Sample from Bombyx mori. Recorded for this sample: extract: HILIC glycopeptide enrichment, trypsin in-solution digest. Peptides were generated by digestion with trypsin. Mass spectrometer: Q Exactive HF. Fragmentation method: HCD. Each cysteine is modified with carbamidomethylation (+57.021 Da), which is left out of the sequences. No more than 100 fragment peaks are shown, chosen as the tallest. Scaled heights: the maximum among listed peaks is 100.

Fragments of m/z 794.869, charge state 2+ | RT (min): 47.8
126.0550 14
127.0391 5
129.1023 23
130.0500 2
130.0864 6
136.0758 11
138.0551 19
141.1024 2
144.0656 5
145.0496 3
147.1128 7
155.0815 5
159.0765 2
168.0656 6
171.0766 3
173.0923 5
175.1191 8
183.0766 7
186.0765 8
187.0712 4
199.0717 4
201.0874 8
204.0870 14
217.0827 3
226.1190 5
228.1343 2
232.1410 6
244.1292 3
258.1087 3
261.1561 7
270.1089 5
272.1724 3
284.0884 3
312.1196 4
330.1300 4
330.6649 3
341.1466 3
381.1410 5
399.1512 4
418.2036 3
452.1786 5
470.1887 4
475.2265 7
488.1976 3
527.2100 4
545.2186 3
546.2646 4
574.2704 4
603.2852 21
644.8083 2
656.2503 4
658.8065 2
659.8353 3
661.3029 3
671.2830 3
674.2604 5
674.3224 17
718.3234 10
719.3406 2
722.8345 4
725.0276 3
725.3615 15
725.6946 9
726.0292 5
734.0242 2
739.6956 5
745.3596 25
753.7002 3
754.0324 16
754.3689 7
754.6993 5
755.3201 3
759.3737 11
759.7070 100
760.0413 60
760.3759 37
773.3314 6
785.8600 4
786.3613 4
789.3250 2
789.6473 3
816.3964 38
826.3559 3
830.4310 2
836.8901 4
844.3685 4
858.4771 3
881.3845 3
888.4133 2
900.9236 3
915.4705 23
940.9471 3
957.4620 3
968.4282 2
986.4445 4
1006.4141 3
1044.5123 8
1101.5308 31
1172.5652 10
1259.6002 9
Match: EAESAGEVAAAGAGGEGR (prob. 0.99)
Mods: none | Elemental formula: C62H101N21O28
Peak identities:
- 173.09: a2
- 175.12: y1
- 183.08: b2-H2O
- 201.09: b2
- 232.14: y2
- 258.11: int AGE
- 312.12: b3-H2O
- 330.13: b3
- 399.15: b4-H2O
- 418.20: y4
- 470.19: b5-H2O
- 475.23: y5
- 488.20: b5
- 527.21: b6-H2O
- 545.22: b6
- 546.26: y6
- 603.29: y7
- 656.25: b7-H2O
- 674.26: b7
- 674.32: y8
- 745.36: y9
- 755.32: b8-H2O
- 773.33: b8
- 785.86: precursor-H2O++
- 786.36: precursor-H2O++ M+1
- 816.40: y10
- 826.36: b9-H2O
- 844.37: b9
- 915.47: y11
- 968.43: b11-H2O
- 986.44: b11
- 1044.51: y12
- 1101.53: y13
- 1172.57: y14
- 1259.60: y15